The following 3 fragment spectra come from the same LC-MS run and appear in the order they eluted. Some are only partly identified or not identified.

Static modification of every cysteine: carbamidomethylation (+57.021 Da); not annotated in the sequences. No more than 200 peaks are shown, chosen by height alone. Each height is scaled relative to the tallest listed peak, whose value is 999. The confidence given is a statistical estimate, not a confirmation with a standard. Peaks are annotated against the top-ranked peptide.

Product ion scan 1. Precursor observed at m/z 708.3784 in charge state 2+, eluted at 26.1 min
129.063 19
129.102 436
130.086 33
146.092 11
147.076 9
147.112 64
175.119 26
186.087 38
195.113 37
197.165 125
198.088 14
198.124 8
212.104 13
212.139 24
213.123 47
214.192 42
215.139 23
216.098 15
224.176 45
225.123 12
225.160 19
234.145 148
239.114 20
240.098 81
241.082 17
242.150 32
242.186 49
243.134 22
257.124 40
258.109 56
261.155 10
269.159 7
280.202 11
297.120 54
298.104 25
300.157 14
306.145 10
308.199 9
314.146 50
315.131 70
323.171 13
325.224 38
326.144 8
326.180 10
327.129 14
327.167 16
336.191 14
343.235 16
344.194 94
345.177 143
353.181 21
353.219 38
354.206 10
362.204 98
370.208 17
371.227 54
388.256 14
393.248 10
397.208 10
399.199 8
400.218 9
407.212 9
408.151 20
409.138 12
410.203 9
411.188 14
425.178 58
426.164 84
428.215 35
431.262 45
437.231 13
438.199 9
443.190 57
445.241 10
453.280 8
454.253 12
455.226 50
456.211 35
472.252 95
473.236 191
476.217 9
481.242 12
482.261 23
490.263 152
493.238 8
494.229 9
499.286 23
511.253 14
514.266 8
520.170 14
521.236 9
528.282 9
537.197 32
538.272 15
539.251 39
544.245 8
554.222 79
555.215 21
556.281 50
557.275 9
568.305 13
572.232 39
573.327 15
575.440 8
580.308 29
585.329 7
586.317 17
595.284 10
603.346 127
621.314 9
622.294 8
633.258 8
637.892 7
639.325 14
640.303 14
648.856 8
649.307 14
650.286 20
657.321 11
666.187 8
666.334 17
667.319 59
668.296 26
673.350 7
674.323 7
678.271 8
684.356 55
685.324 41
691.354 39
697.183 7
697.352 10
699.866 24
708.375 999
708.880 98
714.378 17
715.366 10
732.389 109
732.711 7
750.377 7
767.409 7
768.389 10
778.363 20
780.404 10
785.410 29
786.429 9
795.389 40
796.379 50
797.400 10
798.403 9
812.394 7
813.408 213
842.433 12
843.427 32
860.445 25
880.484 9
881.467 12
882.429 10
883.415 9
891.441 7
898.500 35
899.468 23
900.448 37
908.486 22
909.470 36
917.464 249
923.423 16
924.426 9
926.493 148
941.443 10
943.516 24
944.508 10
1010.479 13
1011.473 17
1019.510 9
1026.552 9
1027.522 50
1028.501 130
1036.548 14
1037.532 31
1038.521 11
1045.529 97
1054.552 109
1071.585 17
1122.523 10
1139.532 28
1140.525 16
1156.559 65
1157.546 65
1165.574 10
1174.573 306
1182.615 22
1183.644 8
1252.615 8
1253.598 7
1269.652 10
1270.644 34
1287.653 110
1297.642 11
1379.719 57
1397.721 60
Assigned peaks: none made
Call: no reliable match

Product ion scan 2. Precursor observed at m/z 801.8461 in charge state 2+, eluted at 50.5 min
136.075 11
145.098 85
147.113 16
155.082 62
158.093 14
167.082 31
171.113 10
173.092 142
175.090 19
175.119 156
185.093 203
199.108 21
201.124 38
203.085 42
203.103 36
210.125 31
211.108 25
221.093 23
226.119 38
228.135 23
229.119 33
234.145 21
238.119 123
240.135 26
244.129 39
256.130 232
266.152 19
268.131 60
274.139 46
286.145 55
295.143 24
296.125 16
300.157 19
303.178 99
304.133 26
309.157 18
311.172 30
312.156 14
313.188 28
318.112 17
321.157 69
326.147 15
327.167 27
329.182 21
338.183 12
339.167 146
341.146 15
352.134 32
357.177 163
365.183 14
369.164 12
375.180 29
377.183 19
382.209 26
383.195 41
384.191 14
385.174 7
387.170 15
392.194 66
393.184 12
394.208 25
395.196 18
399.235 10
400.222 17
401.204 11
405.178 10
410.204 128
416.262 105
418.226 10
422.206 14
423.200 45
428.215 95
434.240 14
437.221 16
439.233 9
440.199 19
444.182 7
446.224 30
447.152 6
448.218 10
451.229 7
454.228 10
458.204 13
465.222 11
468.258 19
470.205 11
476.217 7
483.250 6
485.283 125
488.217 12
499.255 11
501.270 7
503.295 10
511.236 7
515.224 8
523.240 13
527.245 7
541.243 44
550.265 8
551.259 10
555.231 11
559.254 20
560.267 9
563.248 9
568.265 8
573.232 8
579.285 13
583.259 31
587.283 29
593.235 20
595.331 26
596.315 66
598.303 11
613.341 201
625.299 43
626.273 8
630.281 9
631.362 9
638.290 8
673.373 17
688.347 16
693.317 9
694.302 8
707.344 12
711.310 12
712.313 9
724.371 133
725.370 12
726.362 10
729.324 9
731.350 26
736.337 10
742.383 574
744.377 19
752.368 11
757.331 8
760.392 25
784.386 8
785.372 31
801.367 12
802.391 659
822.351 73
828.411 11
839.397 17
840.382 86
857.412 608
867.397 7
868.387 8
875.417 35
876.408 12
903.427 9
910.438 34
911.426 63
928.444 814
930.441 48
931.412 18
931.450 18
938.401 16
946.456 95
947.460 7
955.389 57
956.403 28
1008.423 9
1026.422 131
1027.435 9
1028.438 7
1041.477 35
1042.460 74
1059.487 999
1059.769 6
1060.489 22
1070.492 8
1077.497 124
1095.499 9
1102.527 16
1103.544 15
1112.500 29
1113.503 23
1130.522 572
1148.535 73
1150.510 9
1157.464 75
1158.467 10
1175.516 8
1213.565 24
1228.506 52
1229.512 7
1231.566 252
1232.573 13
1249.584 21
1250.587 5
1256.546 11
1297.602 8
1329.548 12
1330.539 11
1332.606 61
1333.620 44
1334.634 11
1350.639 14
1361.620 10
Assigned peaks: 1059.487 y9-98, 928.444 y8-98, 857.412 y7-98, 742.383 y6-98, 1130.522 y10-98, 1231.566 y11-98, 256.130 b3-18, 185.093 TT-18 internal, 613.341 y5-98, 357.177 b4-18, 175.119 y1, 173.092 b2, 1026.422 y8, 485.283 y4-98, 416.262 y3, 303.178 y2, 428.215 b5-18, 145.098 a2, 1157.464 y9, 822.351 y6-18, 155.082 b2-18, 955.389 y7, 1228.506 y10, 274.139 b3, 203.085 AM internal, 203.103 TT internal, 583.259 y4, 446.224 b5, 304.133 TAM internal, 1060.489 y9-98 M+1, 559.254 b6-18, 175.090 AM-28 internal, 318.112 MAD internal, 158.093 y1-17, 1232.573 y11-98 M+1, 1329.548 y11, 399.235 y3-17, 1158.467 y9 M+1, 405.178 TTAM internal, 1008.423 y8-18, 693.317 y5-18, 1229.512 y10 M+1, 447.152 MADE internal
Call: ATTTAMADEQS[Phospho]LQR [0.99]
Precursor mass error: +1.2 ppm

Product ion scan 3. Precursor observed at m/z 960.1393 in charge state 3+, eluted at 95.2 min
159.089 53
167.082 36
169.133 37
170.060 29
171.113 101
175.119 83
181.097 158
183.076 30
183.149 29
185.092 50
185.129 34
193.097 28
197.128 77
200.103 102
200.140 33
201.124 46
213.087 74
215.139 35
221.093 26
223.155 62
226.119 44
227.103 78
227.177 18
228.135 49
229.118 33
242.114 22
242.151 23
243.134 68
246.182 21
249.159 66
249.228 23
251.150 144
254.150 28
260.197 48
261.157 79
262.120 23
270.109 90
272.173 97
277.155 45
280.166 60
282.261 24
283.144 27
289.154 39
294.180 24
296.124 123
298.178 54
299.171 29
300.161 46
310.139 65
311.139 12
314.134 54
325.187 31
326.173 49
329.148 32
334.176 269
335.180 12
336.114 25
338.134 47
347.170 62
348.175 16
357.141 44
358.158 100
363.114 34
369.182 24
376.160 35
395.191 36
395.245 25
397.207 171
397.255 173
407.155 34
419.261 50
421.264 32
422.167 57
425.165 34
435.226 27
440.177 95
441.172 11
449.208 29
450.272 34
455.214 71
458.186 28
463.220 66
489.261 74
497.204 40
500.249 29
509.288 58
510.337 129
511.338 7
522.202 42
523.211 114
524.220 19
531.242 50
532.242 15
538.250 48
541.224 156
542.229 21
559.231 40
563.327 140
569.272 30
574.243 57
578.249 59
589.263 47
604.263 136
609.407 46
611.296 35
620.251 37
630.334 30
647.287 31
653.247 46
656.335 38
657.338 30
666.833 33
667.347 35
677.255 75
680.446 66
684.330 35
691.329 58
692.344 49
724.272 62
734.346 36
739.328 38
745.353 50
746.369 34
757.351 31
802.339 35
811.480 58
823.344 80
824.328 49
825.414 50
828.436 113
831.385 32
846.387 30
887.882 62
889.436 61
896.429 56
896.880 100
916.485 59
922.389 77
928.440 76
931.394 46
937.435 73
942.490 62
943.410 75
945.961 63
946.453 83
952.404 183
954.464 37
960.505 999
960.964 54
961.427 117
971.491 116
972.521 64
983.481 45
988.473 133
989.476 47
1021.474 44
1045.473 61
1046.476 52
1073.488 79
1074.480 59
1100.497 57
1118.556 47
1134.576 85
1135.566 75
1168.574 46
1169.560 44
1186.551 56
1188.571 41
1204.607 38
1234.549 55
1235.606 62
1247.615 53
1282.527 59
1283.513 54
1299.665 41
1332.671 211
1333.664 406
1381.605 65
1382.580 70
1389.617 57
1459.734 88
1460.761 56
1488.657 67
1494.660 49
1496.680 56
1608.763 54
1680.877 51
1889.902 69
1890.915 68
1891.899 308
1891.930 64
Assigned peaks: 334.176 b3, 1332.671 y11, 397.255 y3, 510.337 y4, 171.113 b2, 1134.576 y9, 937.435 y17-17^2, 1889.902 b18-18, 1890.915 b18-18 M+1, 680.446 y6, 1891.930 b18-18 M+2, 945.961 y17^2, 1235.606 y10, 889.436 b8, 811.480 y7, 691.329 b6, 260.197 y2, 609.407 y5, 954.464 parent-17^3, 666.833 y11^2, 335.180 b3 M+1, 511.338 y4 M+1
Call: IGYLEDPTVPN[Deamidated]GSTTPTYCMAVLHIK [0.90]
Precursor mass error: +1.1 ppm

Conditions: Experimental condition: organism: Cuerna striata; material: spermatostyles (pooled from several males); extract: SDS-PAGE gel slice, in-gel tryptic digest; fraction: gel slice 2. Digestion: trypsin. Acquisition was done on Orbitrap Fusion Lumos.